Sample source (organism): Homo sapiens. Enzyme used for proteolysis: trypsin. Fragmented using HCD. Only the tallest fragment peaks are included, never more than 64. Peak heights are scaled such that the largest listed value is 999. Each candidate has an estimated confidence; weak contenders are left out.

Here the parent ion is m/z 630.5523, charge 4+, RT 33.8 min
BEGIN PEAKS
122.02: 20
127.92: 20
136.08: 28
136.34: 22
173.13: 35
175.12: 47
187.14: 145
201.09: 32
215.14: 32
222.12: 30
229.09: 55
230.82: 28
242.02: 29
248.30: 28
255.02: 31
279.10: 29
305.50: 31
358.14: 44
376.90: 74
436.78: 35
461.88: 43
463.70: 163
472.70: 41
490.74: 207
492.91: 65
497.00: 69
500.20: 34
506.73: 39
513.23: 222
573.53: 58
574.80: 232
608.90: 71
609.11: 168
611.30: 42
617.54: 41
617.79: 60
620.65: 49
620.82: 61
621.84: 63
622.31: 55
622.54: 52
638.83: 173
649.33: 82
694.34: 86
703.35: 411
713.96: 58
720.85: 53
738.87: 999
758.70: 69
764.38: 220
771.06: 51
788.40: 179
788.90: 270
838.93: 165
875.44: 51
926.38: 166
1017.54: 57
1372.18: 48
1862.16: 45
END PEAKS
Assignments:
175.12: y1 +R
574.80: y10(2+)
638.83: y11(2+) +Q
703.35: y12(2+) +E
738.87: y13(2+) +A
492.91: y13(3+)
788.40: y14(2+) +V
838.93: y15(2+) +T
649.33: y18(3+) +PTA
573.53: y21(4+) +EES
229.09: b2 +NN
358.14: b3 +E
694.34: y12-H2O(2+)
926.38: b9-H2O
187.14: IT-CO internal
201.09: AE internal
215.14: IT internal
788.90: y14(2+)+i
Proposed peptide: NNEESPTATVAEQGEDITSKKDR [0.90]
Modifications: none
Calculated monoisotopic mass: 2518.1783 Da
Precursor mass error: +0.7 ppm
Share of listed intensity explained: 56%
Source protein: Peptidyl-prolyl cis-trans isomerase FKBP5 (FKBP5, Q13451)
Location: 9-31
Organism: Homo sapiens
Measured neutral mass: 2518.180 Da